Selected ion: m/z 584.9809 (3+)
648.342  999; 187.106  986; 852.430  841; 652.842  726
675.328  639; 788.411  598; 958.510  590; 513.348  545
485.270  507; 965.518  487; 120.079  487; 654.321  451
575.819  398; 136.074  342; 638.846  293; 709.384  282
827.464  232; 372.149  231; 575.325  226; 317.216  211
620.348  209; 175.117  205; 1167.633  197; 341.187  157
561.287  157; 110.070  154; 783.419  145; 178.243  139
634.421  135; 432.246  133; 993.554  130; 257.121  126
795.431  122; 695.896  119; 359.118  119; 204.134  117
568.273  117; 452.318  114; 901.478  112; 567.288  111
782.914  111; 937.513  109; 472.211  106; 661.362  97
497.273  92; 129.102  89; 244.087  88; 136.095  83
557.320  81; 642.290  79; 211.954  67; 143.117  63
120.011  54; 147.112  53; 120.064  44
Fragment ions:
ion	m/z
b2-NH3^2	120.08
y1-H2O	129.10
Imm-Y	136.07
y1	147.11
y2-NH3	187.11
y2	204.13
y3	317.22
NED internal	359.12
y4	432.25
y5	561.29
a5	620.35
b5	648.34
y6	675.33
y7	788.41
b7	852.43
y9	958.51
b8	965.52
Ranked matches:
1) RVTQYFGLLNEDLGK, 0.99
Formula: C79H125N21O24
Precursor mass error: +0.1 ppm
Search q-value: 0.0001
Neutral mass: 1751.921 Da

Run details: The sample: organism: Saccharomyces cerevisiae. The peptides come from proteins digested with trypsin. How were the ions fragmented? By HCD.